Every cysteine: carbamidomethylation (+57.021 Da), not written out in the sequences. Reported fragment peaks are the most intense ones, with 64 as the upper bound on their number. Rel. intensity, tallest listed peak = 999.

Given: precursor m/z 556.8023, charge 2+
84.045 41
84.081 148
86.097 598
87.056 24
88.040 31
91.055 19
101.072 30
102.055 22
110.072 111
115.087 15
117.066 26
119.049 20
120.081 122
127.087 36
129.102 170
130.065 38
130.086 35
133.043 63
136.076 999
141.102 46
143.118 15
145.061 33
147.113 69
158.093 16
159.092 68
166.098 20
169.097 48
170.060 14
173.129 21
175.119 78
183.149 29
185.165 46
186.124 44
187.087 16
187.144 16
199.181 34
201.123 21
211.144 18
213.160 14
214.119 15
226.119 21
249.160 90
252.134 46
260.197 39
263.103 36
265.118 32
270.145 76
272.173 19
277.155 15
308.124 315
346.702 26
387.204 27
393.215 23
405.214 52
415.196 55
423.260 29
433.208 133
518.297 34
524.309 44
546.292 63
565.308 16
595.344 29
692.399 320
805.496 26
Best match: SGYIPATYIK
Confidence in the match: very high, 99%
Modified residues: none
Explained intensity: 73%
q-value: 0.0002
Precursor neutral mass: 1111.590 Da
Order taken from the database: S1-G2
Matched peaks: imm(Y) = 136.08, imm(L/I) = 86.10, y6 = 692.40, b3 = 308.12, y1-18 = 129.10, imm(K-17) = 84.08, int PATY = 433.21, int YI-28 = 249.16, int PAT = 270.15, y1 = 147.11, int PATYI = 546.29, int PA = 169.10, int PAT-18 = 252.13, int PA-28 = 141.10, y4 = 524.31, y2 = 260.20, y1-17 = 130.09, b2 = 145.06, int TY = 265.12, int IP-28 = 183.15, y3 = 423.26, y5 = 595.34, y6(2+) = 346.70, a2 = 117.07, int IP = 211.14, int YI = 277.16

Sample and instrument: Species: Elysia crispata. Sample details: material: mucus; time: adult. Proteolysis: trypsin. Spectra were acquired by HCD fragmentation; the instrument was Q Exactive.